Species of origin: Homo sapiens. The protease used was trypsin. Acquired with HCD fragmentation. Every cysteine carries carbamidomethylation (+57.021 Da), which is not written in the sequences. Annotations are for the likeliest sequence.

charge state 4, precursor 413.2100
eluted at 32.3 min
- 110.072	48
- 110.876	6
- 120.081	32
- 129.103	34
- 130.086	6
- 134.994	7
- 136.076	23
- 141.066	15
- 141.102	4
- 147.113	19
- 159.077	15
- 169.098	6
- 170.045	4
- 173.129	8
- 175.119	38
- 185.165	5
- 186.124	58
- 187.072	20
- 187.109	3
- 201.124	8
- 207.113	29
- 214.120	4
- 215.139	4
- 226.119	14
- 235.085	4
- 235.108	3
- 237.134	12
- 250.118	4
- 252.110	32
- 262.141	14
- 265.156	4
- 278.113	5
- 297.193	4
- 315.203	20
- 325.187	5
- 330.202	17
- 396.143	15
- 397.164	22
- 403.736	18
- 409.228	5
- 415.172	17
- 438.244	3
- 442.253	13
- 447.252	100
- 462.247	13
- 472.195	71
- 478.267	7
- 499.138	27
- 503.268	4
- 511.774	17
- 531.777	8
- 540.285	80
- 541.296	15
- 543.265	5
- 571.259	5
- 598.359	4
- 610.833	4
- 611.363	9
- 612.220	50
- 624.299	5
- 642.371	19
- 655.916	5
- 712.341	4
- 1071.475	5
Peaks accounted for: y1 +R (175.119), y5^2 (330.202), y6^2 +F (403.736), y7^2 +S (447.252), y8^2 +E (511.774), y9^2 +G (540.285), b2 +HN (252.110), b3 +Y (415.172), b4 +G (472.195), b5 +V (571.259), y3-NH3 (442.253), y5-NH3 (642.371), y7-H2O^2 (438.244), y9-NH3^2 (531.777), b2-NH3 (235.085), b3-H2O (397.164), a5 (543.265), internal-GE-CO (159.077), internal-TV-CO (173.129), internal-GE (187.072), internal-TV (201.124), internal-SF-CO (207.113), internal-GVG (214.120), internal-SF (235.108), internal-NY-CO (250.118), internal-NY (278.113), immonium H (110.072), immonium F (120.081), immonium Y (136.076)
Possible sequences:
#1 HNYGVGESFTVQRR (prob. 99%)
Modifications: none
Molecular formula: C71H108N24O22
Precursor mass error: +2.4 ppm
Intensity explained: 62%
Backbone bonds with an ion: 9 of 13
Precursor neutral mass: 1648.811 Da